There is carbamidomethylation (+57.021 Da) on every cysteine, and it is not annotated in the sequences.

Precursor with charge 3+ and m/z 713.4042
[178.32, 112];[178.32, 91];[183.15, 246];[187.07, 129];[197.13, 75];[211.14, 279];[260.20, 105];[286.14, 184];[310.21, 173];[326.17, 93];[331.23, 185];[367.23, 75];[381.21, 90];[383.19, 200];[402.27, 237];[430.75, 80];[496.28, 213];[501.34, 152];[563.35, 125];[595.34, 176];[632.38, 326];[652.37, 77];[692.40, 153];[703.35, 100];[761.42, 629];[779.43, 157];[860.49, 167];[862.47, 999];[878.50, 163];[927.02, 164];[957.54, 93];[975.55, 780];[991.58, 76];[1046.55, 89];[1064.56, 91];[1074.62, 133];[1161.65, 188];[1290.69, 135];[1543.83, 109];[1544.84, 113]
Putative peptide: ADVPIVGPVESVLTEMVAALK - 90%
Chemical formula: C96H164N22O30S | Intensity explained: 88%
Fragment annotation:
| m/z | ion |
|---|---|
| 260.20 | y2 +LK |
| 331.23 | y3 +A |
| 402.27 | y4 +A |
| 501.34 | y5 +V |
| 632.38 | y6 +M |
| 761.42 | y7 +E |
| 381.21 | y7^2 |
| 862.47 | y8 +T |
| 975.55 | y9 +L |
| 1074.62 | y10 +V |
| 1161.65 | y11 +S |
| 1290.69 | y12 +E |
| 1543.83 | y15 +GPV |
| 878.50 | y17^2 +IV |
| 927.02 | y18^2 +P |
| 187.07 | b2 +AD |
| 286.14 | b3 +V |
| 383.19 | b4 +P |
| 496.28 | b5 +I |
| 595.34 | b6 +V |
| 652.37 | b7 +G |
| 1064.56 | b11 |
| 957.54 | y9-H2O |
| 1046.55 | b11-H2O |
| 183.15 | internal PI-CO |
| 197.13 | internal VP |
| 211.14 | internal PI |
| 310.21 | internal VPI |
| 326.17 | internal PVE |
| 367.23 | internal PIVG |
| 563.35 | internal PIVGPV |
| 1544.84 | y15 iso1 |

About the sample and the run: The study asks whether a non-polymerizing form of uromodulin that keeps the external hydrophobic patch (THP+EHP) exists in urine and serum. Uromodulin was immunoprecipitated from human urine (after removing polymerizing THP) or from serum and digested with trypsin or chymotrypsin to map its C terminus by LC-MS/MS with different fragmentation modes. Sample details: organism: Homo sapiens; method: Orbitrap Fusion Lumos, trypsin digest, EThcD. For digestion, trypsin was used. For these spectra the fragmentation method was HCD.